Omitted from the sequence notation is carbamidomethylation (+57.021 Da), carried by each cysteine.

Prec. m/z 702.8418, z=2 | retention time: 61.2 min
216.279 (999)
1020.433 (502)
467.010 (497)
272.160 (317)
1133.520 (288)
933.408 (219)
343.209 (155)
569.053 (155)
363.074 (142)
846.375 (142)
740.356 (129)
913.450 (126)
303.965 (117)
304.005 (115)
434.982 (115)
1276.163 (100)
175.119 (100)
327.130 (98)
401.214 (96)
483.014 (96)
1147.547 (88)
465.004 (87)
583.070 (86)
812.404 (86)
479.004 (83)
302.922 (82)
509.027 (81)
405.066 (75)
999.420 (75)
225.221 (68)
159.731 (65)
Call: SAILSSSDWDAPR (confidence 99%)
PTMs: none; Chemical formula: C60H93N17O22; Theoretical neutral mass: 1403.6681 Da; Mass error: +0.7 ppm; Share of listed intensity explained: 32%; Bonds covered: 7 of 12; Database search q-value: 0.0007; Source protein: Microtubule-associated protein (map4l, A0A8M2BJ02); Residues: 116-128; Species: Danio rerio; Order not shown by the fragments: S1-I3, S7-D10
Ion assignments: y1+ = 175.119 | b3+ = 272.160 | y3+ = 343.209 | y7+ = 846.375 | y8+ = 933.408 | y9+ = 1020.433 | b11+ = 1133.520

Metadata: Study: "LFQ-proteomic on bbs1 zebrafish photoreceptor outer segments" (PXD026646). The sample was sourced from Danio rerio. Experimental condition: material: photoreceptor outer segments (retina); genotype: wild type sibling; time: adult, 5 months; extract: sucrose gradient enriched outer segments. The proteins were cleaved with trypsin. The peptide ions were fragmented by HCD; the mass spectrometer was Q Exactive HF.